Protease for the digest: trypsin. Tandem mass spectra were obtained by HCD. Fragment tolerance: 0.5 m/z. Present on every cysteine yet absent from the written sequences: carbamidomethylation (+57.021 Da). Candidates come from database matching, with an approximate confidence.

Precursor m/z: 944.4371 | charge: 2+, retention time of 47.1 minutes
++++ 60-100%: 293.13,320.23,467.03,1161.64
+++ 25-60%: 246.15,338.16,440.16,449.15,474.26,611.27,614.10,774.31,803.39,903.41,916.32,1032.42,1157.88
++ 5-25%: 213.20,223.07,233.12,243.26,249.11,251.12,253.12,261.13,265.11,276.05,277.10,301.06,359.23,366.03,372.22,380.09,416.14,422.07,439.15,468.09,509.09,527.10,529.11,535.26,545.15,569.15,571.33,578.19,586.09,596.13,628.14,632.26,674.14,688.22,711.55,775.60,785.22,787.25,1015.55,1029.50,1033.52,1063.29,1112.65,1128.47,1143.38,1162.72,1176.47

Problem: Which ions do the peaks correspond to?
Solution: 246.15 [y2]; 338.16 [b3]; 359.23 [y3]; 439.15 [a4]; 449.15 [b4-H2O]; 467.03 [b4]; 468.09 [b4 iso1]; 474.26 [y4]; 596.13 [b5-H2O]; 611.27 [y5]; 614.10 [b5]; 774.31 [y6]; 903.41 [y7]; 1032.42 [y8]; 1033.52 [y8 iso1]; 1161.64 [y9]; 1162.72 [y9 iso1]

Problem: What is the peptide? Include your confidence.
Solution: SSYEFIEEEYHDIVK [99%]

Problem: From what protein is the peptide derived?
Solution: Sporulation kinase A (kinA, P16497), residues 187 to 201.

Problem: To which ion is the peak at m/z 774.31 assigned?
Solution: The m/z 774.31 peak is y6, meaning the last 6 residues (YHDIVK), charge 1+.

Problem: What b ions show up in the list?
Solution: b3, b4 and b5.